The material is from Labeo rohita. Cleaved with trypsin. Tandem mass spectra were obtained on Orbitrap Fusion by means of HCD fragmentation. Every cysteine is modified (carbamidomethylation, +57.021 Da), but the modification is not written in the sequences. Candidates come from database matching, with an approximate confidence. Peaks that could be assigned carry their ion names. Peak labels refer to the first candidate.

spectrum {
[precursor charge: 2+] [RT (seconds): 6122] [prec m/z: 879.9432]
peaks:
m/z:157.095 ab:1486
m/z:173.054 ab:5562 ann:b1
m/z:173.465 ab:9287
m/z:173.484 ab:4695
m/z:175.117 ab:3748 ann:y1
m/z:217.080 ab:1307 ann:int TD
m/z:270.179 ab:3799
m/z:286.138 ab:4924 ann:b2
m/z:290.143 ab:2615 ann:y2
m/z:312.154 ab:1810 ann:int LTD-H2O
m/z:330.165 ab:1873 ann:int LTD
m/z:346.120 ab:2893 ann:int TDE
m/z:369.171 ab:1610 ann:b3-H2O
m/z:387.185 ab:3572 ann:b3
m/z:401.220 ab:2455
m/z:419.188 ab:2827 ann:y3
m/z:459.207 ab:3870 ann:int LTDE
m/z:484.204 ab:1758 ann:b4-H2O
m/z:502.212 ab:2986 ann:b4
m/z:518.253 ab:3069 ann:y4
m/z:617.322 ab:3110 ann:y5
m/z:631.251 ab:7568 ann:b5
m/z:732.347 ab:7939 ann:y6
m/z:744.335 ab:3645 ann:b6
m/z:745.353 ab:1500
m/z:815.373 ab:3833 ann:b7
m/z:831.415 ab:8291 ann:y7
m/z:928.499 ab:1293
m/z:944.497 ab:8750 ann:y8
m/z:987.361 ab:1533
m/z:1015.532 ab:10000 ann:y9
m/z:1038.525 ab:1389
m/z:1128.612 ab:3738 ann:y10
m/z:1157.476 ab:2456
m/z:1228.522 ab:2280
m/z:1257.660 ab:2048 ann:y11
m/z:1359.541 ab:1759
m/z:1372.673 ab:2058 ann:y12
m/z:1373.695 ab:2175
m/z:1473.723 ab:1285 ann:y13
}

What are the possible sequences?
1) [+43.0058]-ELTDELALVDVVEDR [probable]

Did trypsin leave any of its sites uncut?
Missed cleavages: none.

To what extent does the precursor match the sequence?
With a calculated m/z of 879.9414, the error comes to +2.0 ppm.

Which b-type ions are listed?
b1, b2, b3, b4, b5, b6 and b7.

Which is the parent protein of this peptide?
L-lactate dehydrogenase (ROHU_026592, A0A498MKB6), residues 44 to 58.